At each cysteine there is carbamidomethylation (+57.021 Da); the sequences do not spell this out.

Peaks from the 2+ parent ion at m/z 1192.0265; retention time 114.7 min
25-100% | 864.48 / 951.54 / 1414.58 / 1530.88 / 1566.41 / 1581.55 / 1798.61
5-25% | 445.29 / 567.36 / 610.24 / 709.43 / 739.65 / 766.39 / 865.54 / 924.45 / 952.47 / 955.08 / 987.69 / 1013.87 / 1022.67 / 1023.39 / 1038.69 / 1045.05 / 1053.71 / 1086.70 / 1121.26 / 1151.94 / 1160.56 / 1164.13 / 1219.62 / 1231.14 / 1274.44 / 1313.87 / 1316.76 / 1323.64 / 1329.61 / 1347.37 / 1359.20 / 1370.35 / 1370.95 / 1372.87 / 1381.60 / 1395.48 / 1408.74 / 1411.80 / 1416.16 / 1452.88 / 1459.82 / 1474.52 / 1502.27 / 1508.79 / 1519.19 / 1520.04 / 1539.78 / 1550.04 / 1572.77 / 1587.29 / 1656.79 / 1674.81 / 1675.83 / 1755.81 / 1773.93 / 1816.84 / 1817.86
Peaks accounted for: 567.36 [y4]; 610.24 [b5]; 709.43 [b6]; 766.39 [b7]; 864.48 [y7]; 865.54 [y7 isotope]; 951.54 [y8]; 952.47 [y8 isotope]; 1022.67 [y9]; 1274.44 [b11]; 1414.58 [b13-H2O]; 1530.88 [y13]; 1656.79 [y15-H2O]; 1674.81 [y15]; 1675.83 [y15 isotope]; 1755.81 [y16-H2O]; 1773.93 [y16]; 1798.61 [b17-H2O]; 1816.84 [b17]; 1817.86 [b17 isotope]
Ranked matches: {"(fo)-SYLSMVGSCCTSASPTVCFLK": "80%"}
Measured neutral mass: 2382.038 Da

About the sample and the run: The sample derives from Homo sapiens. Recorded for this sample: material: blood plasma, immunodepleted of 14 abundant proteins. The digest was prepared with trypsin. Instrument: LTQ Orbitrap Elite (fragmentation by CID). Fragment tolerance: 0.5 m/z.